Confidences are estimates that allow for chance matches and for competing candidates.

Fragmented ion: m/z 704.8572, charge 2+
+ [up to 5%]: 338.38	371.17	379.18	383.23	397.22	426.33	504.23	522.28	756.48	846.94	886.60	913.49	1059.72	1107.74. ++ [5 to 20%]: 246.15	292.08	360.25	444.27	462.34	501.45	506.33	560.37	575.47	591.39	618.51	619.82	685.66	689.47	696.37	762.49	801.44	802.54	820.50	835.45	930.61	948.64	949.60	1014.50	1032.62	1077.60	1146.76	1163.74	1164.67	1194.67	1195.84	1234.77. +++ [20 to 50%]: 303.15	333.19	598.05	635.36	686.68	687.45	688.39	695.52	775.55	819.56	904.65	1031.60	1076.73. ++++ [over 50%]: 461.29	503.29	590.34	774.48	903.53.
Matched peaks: 246.15 [y2] | 333.19 [y3] | 360.25 [b3-H2O] | 444.27 [y4-NH3] | 461.29 [y4] | 462.34 [y4 isotope] | 506.33 [b4] | 590.34 [y5] | 591.39 [y5 isotope] | 598.05 [y10++] | 635.36 [b5] | 756.48 [y7-H2O] | 774.48 [y7] | 775.55 [y7 isotope] | 801.44 [b7-H2O] | 819.56 [b7] | 820.50 [b7 isotope] | 886.60 [y8-NH3] | 903.53 [y8] | 904.65 [y8 isotope] | 930.61 [b8-H2O] | 948.64 [b8] | 1014.50 [y9-NH3] | 1031.60 [y9] | 1032.62 [y9 isotope] | 1076.73 [b9] | 1077.60 [b9 isotope] | 1163.74 [b10] | 1164.67 [b10 isotope] | 1194.67 [y10] | 1195.84 [y10 isotope] | 1234.77 [b11]
Top candidate: LTYQEALEQSAR
Estimated confidence: 99%
Formula: C60H97N17O22
Monoisotopic mass: 1407.6994 Da
Precursor mass error: +0.3 ppm
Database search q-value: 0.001
Peptide ends: one end was not made by the enzyme

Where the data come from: The sample comes from Populus tremula x Populus alba. The study asks whether poplar LYM2 paralogs and PcLYM2-2 splice variants are made as proteins and bind chitin. Leaf protein extracts of soil-grown grey poplar were enriched on chitin magnetic beads, and the pull-downs were separated by SDS-PAGE, digested in-gel and analysed by LC-MS/MS; there is no control group. Recorded for this sample: strain: INRA 717-1B4; material: leaf; extract: chitin bead affinity pull-down, SDS-PAGE gel slice in-gel tryptic digest. The proteins were cleaved with trypsin. The mass spectrometer was LTQ Orbitrap Velos. Fragments were measured at unit resolution, so match them within 0.5 m/z.